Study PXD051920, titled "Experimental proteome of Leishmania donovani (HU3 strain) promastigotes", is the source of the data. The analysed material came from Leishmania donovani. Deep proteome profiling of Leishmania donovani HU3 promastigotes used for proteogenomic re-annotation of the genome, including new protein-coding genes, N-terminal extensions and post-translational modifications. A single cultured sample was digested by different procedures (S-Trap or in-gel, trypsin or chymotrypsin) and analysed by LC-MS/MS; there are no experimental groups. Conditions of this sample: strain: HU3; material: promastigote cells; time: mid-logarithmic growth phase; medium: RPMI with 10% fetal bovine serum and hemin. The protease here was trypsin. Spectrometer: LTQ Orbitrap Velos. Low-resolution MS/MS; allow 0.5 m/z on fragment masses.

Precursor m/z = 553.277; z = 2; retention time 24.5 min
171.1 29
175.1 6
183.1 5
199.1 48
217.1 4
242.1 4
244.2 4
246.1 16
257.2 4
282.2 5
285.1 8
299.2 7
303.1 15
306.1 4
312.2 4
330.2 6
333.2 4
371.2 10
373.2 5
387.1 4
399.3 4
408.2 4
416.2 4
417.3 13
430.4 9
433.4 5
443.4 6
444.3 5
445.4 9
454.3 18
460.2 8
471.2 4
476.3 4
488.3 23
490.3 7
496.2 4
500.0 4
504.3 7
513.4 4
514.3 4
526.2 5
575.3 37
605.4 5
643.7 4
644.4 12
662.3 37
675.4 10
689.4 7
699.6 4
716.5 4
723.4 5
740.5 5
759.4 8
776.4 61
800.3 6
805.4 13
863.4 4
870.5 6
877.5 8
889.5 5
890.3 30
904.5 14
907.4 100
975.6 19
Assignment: VVMNSSANGAR (confident)
Modifications: none; Calculated mass: 1104.5346 Da; Share of listed intensity explained: 65%; Bond coverage: 9 of 10; Neutral mass: 1104.539 Da
Peak labels: y(1) 175.1, y(2) 246.1, y(3) 303.1, y(4) 417.3, y(5) 488.3, y(6) 575.3, y(7) 662.3, y(8) 776.4, y(9) 907.4, y(9)++ 454.3, b(2) 199.1, b(3) 330.2, b(7) 689.4, y(3)-H2O 285.1, y(4)-H2O 399.3, y(5)-NH3 471.2, y(8)-NH3 759.4, y(9)-NH3 890.3, y(9)-H2O++ 445.4, b(3)-H2O 312.2, a(2) 171.1, a(4) 416.2